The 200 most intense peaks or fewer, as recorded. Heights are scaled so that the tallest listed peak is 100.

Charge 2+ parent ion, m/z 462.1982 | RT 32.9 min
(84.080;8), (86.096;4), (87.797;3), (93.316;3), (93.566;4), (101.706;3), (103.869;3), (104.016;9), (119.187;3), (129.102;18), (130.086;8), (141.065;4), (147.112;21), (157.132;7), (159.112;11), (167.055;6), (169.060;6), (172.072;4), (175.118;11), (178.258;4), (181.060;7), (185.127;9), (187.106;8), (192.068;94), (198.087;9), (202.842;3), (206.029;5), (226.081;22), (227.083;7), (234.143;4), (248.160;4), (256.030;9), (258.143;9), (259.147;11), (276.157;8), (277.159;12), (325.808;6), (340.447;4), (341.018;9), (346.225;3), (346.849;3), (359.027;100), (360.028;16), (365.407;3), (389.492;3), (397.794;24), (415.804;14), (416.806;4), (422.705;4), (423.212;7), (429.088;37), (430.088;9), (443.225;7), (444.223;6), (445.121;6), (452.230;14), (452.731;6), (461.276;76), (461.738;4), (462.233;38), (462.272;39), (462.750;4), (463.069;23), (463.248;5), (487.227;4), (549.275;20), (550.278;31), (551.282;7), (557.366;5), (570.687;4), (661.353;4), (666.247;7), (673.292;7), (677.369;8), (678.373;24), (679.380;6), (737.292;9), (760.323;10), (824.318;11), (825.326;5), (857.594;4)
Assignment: VSADDM[Oxidation]NR - fairly confident
PTMs: oxidation on M6
Theoretical neutral mass: 922.3814 Da
Error: +0.4 ppm
Share of listed intensity explained: 9%
Measured neutral mass: 922.382 Da
Peak annotations:
m/z 175.118: y1
m/z 666.247: y5
m/z 737.292: y6
m/z 824.318: y7
m/z 187.106: b2
m/z 258.143: b3
m/z 487.227: y4-64
m/z 673.292: y6-64
m/z 760.323: y7-64
m/z 159.112: a2
m/z 825.326: y7 13C

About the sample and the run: Recorded for this sample: organism: Saccharomyces cerevisiae. Protein digestion was performed with trypsin. Note that fragmentation was by HCD.